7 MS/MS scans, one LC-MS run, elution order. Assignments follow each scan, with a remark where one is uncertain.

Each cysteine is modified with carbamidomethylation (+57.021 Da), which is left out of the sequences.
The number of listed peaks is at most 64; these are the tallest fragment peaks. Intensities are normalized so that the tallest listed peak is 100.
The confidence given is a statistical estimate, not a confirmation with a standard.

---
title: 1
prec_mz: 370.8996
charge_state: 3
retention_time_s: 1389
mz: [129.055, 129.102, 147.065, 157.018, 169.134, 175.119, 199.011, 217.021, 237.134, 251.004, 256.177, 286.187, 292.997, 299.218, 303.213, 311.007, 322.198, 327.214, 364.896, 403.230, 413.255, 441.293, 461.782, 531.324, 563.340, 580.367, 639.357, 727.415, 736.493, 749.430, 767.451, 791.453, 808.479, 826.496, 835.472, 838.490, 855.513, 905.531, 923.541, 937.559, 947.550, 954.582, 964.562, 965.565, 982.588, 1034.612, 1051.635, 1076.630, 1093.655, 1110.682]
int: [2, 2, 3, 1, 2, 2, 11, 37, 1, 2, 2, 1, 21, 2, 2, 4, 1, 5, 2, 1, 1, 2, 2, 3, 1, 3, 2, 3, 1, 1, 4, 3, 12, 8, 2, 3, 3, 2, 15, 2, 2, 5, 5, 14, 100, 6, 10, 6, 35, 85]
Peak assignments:
* 303.213 = y2
* 531.324 = y4
* 855.513 = y7
* 954.582 = y8
* 256.177 = b2
* 327.214 = b3
* 580.367 = b5
* 808.479 = b7
* 129.102 = y1-H2O
* 286.187 = y2-NH3
* 767.451 = y6-NH3
* 838.490 = y7-NH3
* 937.559 = y8-NH3
* 563.340 = b5-NH3
* 791.453 = b7-NH3
* 947.550 = b8-NH3
* 299.218 = a3
* 364.896 = p-H2O+++
* 1110.682 = p
Ranking:
1) RVAPRLDRK (90%)

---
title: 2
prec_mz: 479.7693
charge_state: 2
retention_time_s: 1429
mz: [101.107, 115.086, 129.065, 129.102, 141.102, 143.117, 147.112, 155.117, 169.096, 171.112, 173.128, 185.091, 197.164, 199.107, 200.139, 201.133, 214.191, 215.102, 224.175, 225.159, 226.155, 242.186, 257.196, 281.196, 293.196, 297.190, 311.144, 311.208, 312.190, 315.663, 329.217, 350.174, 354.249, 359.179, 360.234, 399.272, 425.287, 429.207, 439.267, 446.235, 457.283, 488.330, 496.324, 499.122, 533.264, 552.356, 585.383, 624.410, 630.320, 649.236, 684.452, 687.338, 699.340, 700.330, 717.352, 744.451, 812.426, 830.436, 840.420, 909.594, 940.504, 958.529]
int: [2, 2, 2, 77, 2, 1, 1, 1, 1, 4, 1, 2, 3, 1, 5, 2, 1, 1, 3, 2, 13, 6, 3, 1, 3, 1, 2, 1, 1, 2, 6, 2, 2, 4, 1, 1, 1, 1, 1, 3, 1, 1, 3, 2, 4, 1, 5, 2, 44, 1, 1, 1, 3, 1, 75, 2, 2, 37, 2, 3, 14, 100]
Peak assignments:
* 446.235 = y4
* 533.264 = y5
* 630.320 = y6
* 315.663 = y6++
* 717.352 = y7
* 359.179 = y7++
* 830.436 = y8
* 242.186 = b2
* 329.217 = b3
* 429.207 = y4-NH3
* 699.340 = y7-H2O
* 700.330 = y7-NH3
* 350.174 = y7-H2O++
* 812.426 = y8-H2O
* 224.175 = b2-H2O
* 225.159 = b2-NH3
* 311.208 = b3-H2O
* 312.190 = b3-NH3
* 101.107 = a1
* 214.191 = a2
* 958.529 = p
* 185.091 = SP internal
Ranking:
1) KLSPSPSSR (99%)

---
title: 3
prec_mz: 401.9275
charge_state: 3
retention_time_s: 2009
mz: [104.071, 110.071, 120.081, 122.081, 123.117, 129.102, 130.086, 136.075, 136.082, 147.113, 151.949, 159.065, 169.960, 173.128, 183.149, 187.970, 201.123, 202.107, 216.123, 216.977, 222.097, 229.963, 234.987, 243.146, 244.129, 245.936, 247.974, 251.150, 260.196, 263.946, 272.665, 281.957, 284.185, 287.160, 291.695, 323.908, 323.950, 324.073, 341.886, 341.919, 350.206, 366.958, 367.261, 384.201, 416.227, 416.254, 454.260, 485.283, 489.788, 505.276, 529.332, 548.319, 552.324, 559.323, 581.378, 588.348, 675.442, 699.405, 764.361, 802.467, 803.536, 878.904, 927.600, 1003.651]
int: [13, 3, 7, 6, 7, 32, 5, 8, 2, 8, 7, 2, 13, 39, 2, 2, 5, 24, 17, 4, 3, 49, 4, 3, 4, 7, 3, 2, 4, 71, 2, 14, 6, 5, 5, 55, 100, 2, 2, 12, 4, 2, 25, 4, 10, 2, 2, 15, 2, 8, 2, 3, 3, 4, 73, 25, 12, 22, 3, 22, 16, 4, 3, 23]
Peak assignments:
* 147.113 = y1
* 260.196 = y2
* 675.442 = y6
* 803.536 = y7
* 1003.651 = y9
* 201.123 = b2
* 529.332 = b5
* 416.254 = b8++
* 129.102 = y1-H2O
* 130.086 = y1-NH3
* 173.128 = a2
Ranking:
1) TVSIKSSKLLK (90%)

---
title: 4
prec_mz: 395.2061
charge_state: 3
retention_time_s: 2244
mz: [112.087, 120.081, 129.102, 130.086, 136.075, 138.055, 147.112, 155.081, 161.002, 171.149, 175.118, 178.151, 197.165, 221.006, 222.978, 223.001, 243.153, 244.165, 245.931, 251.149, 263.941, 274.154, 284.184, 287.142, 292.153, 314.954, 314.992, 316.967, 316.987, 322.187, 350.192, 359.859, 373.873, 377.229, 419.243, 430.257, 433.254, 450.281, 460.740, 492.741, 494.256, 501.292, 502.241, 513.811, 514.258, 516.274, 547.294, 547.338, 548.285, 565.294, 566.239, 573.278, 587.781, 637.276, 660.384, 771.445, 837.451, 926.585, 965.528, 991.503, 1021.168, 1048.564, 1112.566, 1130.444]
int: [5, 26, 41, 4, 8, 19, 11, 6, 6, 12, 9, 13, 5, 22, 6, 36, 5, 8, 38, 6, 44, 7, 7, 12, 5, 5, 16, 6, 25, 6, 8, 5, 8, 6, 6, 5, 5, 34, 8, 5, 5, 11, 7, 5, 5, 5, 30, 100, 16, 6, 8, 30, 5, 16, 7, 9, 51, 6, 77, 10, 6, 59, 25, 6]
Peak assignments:
* 147.112 = y1
* 450.281 = y3
* 547.338 = y4
* 965.528 = y7
* 1112.566 = y8
* 637.276 = b5
* 129.102 = y1-H2O
* 130.086 = y1-NH3
* 433.254 = y3-NH3
* 1048.564 = y8-CH4SO
* 155.081 = b2-CH4SO
* 573.278 = b5-CH4SO
* 373.873 = p-CH4SO+++
* 566.239 = M[+15.9949]FRD internal
* 112.087 = immonium R-NH3
* 120.081 = immonium F
Ranking:
1) AM[+15.9949]FRDPFRK (99%)

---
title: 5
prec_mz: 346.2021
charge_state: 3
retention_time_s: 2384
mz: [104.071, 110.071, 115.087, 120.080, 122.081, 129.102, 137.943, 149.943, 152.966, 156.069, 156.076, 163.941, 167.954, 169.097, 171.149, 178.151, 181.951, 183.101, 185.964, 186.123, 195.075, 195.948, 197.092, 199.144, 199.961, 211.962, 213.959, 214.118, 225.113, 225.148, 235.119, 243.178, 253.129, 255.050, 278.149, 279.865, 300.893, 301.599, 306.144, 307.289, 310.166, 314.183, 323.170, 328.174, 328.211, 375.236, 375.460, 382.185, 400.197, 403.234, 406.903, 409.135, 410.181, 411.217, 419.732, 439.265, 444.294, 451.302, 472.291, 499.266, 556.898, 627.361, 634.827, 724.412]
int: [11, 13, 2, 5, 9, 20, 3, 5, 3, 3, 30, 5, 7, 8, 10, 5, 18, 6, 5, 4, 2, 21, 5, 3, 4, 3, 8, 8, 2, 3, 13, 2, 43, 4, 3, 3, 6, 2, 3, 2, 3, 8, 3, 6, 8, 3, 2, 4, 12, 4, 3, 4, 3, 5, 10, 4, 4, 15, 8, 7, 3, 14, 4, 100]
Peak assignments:
* 156.076 = y1
* 253.129 = y2
* 400.197 = y3
* 499.266 = y4
* 627.361 = y5
* 314.183 = y5++
* 724.412 = y6
* 419.732 = y7++
* 199.144 = b2
* 235.119 = y2-H2O
* 382.185 = y3-H2O
* 411.217 = y7-NH3++
* 171.149 = a2
* 186.123 = VN-CO internal
* 214.118 = VN internal
* 375.236 = KVF internal
* 439.265 = VNPK internal
* 472.291 = PKVF internal
* 110.071 = immonium H
* 120.080 = immonium F
Ranking:
1) VVNPKVFPH (99%)

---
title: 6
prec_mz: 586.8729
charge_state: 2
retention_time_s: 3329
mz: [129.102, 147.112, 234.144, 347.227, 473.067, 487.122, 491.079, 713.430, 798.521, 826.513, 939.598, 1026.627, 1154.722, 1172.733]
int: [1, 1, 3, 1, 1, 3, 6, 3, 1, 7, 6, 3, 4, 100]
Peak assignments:
* 147.112 = y1
* 234.144 = y2
* 347.227 = y3
* 713.430 = b7
* 826.513 = b8
* 939.598 = b9
* 1026.627 = b10
* 129.102 = a2
* 798.521 = a8
* 1172.733 = p
Ranking:
1) VGRLVSTLISK (55%)
2) RVLSVTGILSK (35%)

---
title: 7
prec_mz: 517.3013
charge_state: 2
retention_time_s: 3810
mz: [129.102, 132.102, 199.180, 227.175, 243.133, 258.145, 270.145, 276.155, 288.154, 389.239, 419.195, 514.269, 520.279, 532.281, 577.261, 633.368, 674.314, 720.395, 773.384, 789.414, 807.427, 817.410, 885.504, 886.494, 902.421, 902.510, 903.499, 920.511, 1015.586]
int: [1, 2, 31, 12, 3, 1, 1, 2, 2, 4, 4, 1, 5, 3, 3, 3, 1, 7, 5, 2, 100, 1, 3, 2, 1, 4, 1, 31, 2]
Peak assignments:
* 132.102 = y1
* 520.279 = y4
* 633.368 = y5
* 720.395 = y6
* 807.427 = y7
* 920.511 = y8
* 227.175 = b2
* 243.133 = y2-NH3
* 789.414 = y7-H2O
* 199.180 = a2
* 270.145 = LSS-H2O internal
* 288.154 = LSS internal
Ranking:
1) LLSSILM[+15.9949]QL (99%)

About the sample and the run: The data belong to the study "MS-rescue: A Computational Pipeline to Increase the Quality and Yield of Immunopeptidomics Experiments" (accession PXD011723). The sample originates from Homo sapiens. Immunopeptidomics of the Jurkat T-cell leukemia line, in which HLA class I peptides were isolated after cell lysis with different detergents at concentrations above or below their critical micelle concentration. The data serve to test a computational pipeline that refines peptide-spectrum assignment using the HLA allele binding specificities of the cell line. No protease digestion was performed before the peptides were measured. Instrument for these spectra: Orbitrap Fusion Lumos.